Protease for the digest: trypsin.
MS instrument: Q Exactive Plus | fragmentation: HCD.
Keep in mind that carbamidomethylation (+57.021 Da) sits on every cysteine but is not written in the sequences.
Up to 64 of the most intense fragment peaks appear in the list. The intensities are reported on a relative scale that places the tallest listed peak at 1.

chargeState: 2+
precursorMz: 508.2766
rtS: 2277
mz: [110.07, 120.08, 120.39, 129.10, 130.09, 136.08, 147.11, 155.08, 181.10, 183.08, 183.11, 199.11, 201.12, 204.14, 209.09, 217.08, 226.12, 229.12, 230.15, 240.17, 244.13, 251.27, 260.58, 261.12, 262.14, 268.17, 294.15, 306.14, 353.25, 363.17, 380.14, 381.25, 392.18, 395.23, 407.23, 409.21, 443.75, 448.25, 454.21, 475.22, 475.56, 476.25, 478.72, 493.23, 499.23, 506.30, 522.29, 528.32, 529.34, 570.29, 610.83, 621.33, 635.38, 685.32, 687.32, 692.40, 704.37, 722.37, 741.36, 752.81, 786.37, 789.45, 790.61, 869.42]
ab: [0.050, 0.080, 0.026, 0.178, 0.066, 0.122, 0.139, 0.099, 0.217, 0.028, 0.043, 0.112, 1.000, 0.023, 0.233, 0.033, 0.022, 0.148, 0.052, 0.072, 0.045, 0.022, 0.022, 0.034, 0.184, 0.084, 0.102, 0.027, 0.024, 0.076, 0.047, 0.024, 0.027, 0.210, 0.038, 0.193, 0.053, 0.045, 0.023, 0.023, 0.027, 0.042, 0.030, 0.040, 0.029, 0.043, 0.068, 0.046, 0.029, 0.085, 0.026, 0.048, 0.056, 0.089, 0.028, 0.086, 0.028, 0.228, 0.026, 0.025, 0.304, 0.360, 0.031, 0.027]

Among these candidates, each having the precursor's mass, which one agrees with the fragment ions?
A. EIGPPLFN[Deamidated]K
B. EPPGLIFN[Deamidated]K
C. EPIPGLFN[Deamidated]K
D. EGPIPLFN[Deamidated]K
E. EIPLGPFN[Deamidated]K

B, EPPGLIFN[Deamidated]K. b and y ions with a match: 5 for A, 9 for B, 7 for C, 5 for D and 4 for E.

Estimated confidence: 0.99
Peak annotations: 789.45 y7, 209.09 b2-H2O, 395.23 y7^2, 409.21 y3, 262.14 y2, 129.10 y1-H2O, 147.11 y1, 199.11 a2, 692.40 y6, 268.17 internal PGL, 120.08 F immonium, 363.17 b4-H2O, 522.29 y4, 130.09 y1-NH3, 635.38 y5, 443.75 y8^2, 528.32 internal PGLIF, 244.13 y2-H2O, 476.25 b5-H2O, 306.14 b3-H2O, 392.18 y3-NH3, 381.25 internal PGLI